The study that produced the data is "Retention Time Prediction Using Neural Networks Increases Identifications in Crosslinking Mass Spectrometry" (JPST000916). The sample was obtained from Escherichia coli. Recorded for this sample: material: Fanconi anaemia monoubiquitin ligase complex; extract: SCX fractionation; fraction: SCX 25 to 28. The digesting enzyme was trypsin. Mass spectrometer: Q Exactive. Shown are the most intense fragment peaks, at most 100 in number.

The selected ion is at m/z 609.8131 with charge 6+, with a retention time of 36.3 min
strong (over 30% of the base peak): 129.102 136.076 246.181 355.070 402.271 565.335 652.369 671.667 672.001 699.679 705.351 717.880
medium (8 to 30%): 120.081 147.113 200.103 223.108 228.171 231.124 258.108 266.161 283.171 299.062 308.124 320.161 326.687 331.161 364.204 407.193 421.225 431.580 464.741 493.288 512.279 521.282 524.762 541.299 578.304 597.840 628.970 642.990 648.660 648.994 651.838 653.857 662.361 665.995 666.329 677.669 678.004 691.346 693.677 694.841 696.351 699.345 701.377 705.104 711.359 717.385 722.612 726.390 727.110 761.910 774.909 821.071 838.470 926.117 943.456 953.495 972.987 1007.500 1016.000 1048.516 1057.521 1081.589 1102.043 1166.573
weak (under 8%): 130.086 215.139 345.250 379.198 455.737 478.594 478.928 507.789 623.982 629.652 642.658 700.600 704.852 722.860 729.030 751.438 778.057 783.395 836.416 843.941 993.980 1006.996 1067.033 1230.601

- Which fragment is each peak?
  147.113,y1
246.181,y2
345.250,y3
402.271,y4
565.335,y5
283.171,y5^2
652.369,y6
326.687,y6^2
751.438,y7
838.470,y8
953.495,y9
1081.589,y10
541.299,y10^2
597.840,y11^2
662.361,y12^2
726.390,y13^2
761.910,y14^2
266.161,b2
493.288,b4
364.204,b6^2
421.225,b7^2
464.741,b8^2
521.282,b9^2
578.304,b10^2
651.838,b11^2
701.377,b12^2
774.909,b13^2
629.652,b17^3
648.660,b18^3
1016.000,b19^2
677.669,b19^3
711.359,b20^3
1102.043,b21^2
1230.601,b23^2
129.102,y1-H2O
130.086,y1-NH3
228.171,y2-H2O
717.385,y13-H2O^2
717.880,y13-NH3^2
455.737,b8-H2O^2
512.279,b9-H2O^2
1006.996,b19-H2O^2
1057.521,b20-H2O^2
200.103,internal AQ
258.108,internal QE
308.124,internal SYG
320.161,internal YGV
331.161,internal KDS
407.193,internal VSYG
120.081,Imm-F
136.076,Imm-Y
648.994,b18^3+i
678.004,b19^3+i
1007.500,b19-H2O^2+i

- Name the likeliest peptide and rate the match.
  KHNLPHNSLNFVFHGGSGSTAQEIKDSVSYGVVK
Certainty: 99%
Other candidates: none close

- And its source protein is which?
  Fructose-bisphosphate aldolase class 2 (fbaA, P0AB72), residues 252 to 285.

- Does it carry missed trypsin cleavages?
  2 found, after K1 and K25.